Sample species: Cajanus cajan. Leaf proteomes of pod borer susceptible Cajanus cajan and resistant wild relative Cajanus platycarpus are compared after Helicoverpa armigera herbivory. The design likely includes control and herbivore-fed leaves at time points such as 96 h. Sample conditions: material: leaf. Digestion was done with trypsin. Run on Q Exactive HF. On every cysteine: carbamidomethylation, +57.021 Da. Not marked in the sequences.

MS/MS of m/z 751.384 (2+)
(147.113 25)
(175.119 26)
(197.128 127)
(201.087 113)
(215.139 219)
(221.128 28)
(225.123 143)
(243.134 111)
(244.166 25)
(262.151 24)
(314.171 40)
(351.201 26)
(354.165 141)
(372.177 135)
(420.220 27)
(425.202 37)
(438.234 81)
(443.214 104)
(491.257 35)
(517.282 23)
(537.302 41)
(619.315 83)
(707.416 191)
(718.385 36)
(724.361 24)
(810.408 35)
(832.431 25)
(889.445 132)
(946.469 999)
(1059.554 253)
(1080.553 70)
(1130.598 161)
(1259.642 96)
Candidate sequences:
1. EIEAIGGNVQASASR, secure, 99%
PTMs: none | Monoisotopic mass: 1500.7532 Da | Share of listed intensity explained: 81% | Bond coverage: 12 of 14 | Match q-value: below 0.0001 | Neutral mass: 1500.753 Da | Residues the ladder does not order: E1-I2, S12-A13
Interpreted peaks:
175.119: y1
262.151: y2
420.220: y4
491.257: y5
619.315: y6
718.385: y7
832.431: y8
889.445: y9
946.469: y10
1059.554: y11
1130.598: y12
1259.642: y13
243.134: b2
372.177: b3
443.214: b4
225.123: b2-H2O
354.165: b3-H2O
425.202: b4-H2O
215.139: a2
201.087: internal-EA
314.171: internal-IEA